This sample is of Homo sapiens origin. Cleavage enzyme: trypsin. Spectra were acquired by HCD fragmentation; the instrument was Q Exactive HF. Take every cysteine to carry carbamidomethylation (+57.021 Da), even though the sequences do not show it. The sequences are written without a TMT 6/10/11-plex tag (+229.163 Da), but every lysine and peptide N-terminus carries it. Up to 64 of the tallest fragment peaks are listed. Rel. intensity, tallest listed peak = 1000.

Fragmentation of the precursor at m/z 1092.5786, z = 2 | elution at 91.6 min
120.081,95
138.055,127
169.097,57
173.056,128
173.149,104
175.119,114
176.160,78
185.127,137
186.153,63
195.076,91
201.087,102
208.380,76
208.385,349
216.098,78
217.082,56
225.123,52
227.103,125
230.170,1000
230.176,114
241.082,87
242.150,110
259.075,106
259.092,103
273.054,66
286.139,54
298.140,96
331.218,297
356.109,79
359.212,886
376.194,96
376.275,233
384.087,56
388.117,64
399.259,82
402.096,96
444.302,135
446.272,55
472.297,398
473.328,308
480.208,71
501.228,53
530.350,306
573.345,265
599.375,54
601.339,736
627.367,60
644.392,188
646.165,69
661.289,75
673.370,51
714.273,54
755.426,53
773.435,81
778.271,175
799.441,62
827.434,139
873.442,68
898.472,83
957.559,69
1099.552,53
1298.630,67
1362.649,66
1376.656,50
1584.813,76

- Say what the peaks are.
  376.275 = y1 +K, 473.328 = y2 +P, 530.350 = y3 +G, 644.392 = y4 +N, 773.435 = y5 +E, 957.559 = y7 +AL, 359.212 = b1 +E, 472.297 = b2 +L, 601.339 = b3 +E, 827.434 = b5 +PE, 898.472 = b6 +A, 1298.630 = b10, 627.367 = y4-NH3, 755.426 = y5-H2O, 331.218 = a1, 444.302 = a2, 573.345 = a3, 799.441 = a5, 185.127 = AL internal, 201.087 = EA internal, 227.103 = EP internal, 241.082 = EE-H2O internal, 259.092 = EE internal, 298.140 = PEA internal, 230.170 = cleaved tag

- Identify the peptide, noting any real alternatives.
  ELEPEAAEEALENGPK (prob. 99%)

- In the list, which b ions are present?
  b1, b2, b3, b5, b6 and b10.